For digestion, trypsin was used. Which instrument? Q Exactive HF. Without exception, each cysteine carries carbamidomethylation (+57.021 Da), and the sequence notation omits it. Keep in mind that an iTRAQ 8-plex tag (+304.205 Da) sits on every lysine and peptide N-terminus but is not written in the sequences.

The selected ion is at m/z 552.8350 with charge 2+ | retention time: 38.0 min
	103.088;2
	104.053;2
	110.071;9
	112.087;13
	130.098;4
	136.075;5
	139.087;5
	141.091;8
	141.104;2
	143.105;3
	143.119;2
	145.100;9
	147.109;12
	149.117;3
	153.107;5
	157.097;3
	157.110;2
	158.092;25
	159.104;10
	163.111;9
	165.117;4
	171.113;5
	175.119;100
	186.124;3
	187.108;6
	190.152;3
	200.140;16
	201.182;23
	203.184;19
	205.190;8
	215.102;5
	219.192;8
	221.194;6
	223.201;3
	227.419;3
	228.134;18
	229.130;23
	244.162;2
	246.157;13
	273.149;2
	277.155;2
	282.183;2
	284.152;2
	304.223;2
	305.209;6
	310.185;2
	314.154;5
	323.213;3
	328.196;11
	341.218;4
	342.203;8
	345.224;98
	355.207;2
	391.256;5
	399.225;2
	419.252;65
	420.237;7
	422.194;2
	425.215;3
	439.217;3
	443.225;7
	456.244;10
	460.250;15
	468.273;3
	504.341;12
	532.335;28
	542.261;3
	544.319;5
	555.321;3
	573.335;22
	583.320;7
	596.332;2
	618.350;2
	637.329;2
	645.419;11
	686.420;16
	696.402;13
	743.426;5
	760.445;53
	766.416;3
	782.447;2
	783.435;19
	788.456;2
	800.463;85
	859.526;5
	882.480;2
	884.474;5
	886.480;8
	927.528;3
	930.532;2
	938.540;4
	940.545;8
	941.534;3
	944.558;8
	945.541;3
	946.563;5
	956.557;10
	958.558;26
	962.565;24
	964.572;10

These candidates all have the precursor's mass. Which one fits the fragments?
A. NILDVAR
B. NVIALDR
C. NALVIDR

The answer is A. Matched b and y ions stand at 11 for A, 3 for B and 3 for C.

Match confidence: 0.95
Labelled peaks: 112.087 imm(R-NH3); 143.119 int(VA-CO); 158.092 y1-NH3; 171.113 int(VA); 175.119 y1; 187.108 int(DV-CO); 215.102 int(DV); 229.130 y2-NH3; 246.157 y2; 328.196 y3-NH3; 342.203 int(ILD); 345.224 y3; 391.256 a1; 399.225 int(LDVA); 419.252 b1; 443.225 y4-NH3; 460.250 y4; 504.341 a2; 532.335 b2; 544.319 p-NH3 2+; 555.321 y5-H2O; 573.335 y5; 645.419 b3; 686.420 y6; 743.426 b4-NH3; 760.445 b4; 859.526 b5